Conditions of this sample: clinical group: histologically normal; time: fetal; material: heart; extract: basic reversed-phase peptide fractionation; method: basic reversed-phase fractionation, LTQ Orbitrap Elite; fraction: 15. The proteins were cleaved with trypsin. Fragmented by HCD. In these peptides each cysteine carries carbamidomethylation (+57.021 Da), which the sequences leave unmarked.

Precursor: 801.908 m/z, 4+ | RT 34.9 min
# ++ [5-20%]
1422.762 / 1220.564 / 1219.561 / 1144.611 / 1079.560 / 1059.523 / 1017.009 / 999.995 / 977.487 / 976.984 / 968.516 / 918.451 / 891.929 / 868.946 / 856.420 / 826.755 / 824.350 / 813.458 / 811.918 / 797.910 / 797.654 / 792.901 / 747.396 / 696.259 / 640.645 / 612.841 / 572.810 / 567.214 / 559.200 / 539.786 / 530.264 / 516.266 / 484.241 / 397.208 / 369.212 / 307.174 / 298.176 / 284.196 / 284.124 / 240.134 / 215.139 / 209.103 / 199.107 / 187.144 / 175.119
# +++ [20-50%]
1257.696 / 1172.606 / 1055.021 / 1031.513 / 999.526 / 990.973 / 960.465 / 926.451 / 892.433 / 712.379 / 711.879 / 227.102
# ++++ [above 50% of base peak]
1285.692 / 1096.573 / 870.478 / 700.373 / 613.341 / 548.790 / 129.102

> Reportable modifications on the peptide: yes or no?
Modifications to report: none.

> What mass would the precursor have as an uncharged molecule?
Result 3203.603 Da; calc: (m/z − 1.00728) × 4.

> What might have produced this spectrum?
  LTTLERGQCIIHAENDEKPEGLSPNLNR | 0.99

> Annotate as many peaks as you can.
- y1, 175.12
- y5, 613.34
- y5++, 307.17
- y6, 700.37
- y7, 813.46
- y8, 870.48
- y9, 999.53
- y10, 1096.57
- y10++, 548.79
- y11++, 612.84
- y15++, 856.42
- y16++, 891.93
- y17++, 960.47
- y17+++, 640.65
- y18++, 1017.01
- b2, 215.14
- b9, 1059.52
- b9++, 530.26
- b10, 1172.61
- b11, 1285.69
- b12, 1422.76
- b12++, 711.88
- b13++, 747.40
- b14++, 811.92
- b15++, 868.95
- b16++, 926.45
- b17++, 990.97
- b18++, 1055.02
- y10-H2O++, 539.79
- b3-H2O, 298.18
- a2, 187.14
- a10, 1144.61
- a11, 1257.70
- precursor-NH3++++, 797.65
- internal PE-CO, 199.11
- internal HA, 209.10
- internal PE, 227.10
- internal PEG, 284.12
- internal PEGL, 397.21
- internal EKPE, 484.24
- b12++ isotope, 712.38
- precursor-NH3++++ isotope, 797.91
- y16++ isotope, 892.43

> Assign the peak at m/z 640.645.
The signal at m/z 640.645 is annotated y17+++: the last 17 residues (HAENDEKPEGLSPNLNR), charge 3+.